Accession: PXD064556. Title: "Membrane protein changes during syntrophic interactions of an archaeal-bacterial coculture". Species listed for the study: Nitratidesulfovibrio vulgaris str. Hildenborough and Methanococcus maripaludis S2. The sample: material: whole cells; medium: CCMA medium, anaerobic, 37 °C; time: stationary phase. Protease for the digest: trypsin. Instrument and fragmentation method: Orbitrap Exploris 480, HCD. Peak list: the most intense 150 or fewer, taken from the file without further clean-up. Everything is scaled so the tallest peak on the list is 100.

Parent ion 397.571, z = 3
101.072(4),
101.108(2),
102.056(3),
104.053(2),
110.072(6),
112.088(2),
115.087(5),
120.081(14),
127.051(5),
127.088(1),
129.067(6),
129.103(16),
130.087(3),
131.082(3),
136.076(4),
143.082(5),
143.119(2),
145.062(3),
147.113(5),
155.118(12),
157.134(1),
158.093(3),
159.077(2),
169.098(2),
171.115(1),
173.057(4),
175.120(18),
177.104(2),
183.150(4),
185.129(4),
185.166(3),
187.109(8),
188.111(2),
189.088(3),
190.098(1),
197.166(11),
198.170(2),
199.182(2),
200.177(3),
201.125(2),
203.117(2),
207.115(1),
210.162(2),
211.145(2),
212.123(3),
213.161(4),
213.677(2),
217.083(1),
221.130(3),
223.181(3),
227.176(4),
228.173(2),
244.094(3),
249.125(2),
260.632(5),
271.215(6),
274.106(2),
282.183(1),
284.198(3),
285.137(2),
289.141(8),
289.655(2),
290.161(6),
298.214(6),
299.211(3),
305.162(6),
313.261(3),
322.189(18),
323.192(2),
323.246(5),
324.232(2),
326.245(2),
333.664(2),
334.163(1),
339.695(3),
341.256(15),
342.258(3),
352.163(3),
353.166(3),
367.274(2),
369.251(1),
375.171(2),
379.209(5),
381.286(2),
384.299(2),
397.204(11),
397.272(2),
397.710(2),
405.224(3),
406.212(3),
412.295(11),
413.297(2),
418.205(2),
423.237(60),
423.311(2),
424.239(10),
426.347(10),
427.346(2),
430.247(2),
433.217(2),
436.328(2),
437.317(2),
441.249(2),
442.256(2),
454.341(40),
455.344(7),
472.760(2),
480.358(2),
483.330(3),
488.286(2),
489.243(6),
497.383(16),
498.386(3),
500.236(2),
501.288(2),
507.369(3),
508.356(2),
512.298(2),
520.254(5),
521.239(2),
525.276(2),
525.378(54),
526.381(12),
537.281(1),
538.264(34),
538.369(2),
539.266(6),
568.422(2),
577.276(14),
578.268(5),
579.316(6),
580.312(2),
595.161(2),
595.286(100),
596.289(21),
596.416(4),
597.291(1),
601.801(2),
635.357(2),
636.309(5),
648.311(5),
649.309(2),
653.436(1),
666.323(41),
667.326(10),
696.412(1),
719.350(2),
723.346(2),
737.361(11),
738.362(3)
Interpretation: KVLIAAGDTFR (near certain, 99%)
Formula: C54H91N15O15; Matched intensity: 74%; From protein: Signal recognition particle receptor FtsY (ftsY, Q726P7); Taxon: Nitratidesulfovibrio vulgaris; Order taken from the database: K1-V2
Identified fragments: 101.072: internal AG-CO, 101.108: a1, 112.088: imm R-NH3, 115.087: internal AA-CO, 120.081: imm F, 129.067: internal AG, 143.082: internal AA, 145.062: internal GD-CO, 157.134: internal IA-CO, 158.093: y1-NH3, 173.057: internal GD, 175.120: y1, 185.129: internal IA, 185.166: internal VL-CO, 189.088: internal DT-CO, 199.182: internal LI-CO, 200.177: a2, 203.117: y3-H2O²⁺, 210.162: b2-H2O, 211.145: b2-NH3, 212.123: y3²⁺, 213.161: internal VL, 217.083: internal DT, 221.130: internal TF-CO, 227.176: internal LI, 228.173: b2, 244.094: internal AGD, 249.125: internal TF, 260.632: y4-H2O²⁺, 274.106: internal GDT, 289.141: y5-H2O²⁺, 298.214: internal LIA, 305.162: y2-NH3, 313.261: a3, 322.189: y2, 323.192: y2 isotope, 323.246: b3-H2O, 324.232: b3-NH3, 326.245: internal VLI, 333.664: y6²⁺, 334.163: y6²⁺ isotope, 341.256: b3, 342.258: b3 isotope, 369.251: internal LIAA, 405.224: y3-H2O, 406.212: y3-NH3, 423.237: y3, 424.239: y3 isotope, 426.347: a4, 436.328: b4-H2O, 437.317: b4-NH3, 454.341: b4, 455.344: b4 isotope, 497.383: a5, 498.386: a5 isotope, 507.369: b5-H2O, 508.356: b5-NH3, 520.254: y4-H2O, 521.239: y4-NH3, 525.378: b5, 526.381: b5 isotope, 538.264: y4, 539.266: y4 isotope, 568.422: a6, 577.276: y5-H2O, 595.286: y5, 596.289: y5 isotope, 596.416: b6, 597.291: y5 2nd isotope, 648.311: y6-H2O, 649.309: y6-H2O isotope, 653.436: b7, 666.323: y6, 667.326: y6 isotope, 719.350: y7-H2O, 737.361: y7, 738.362: y7 isotope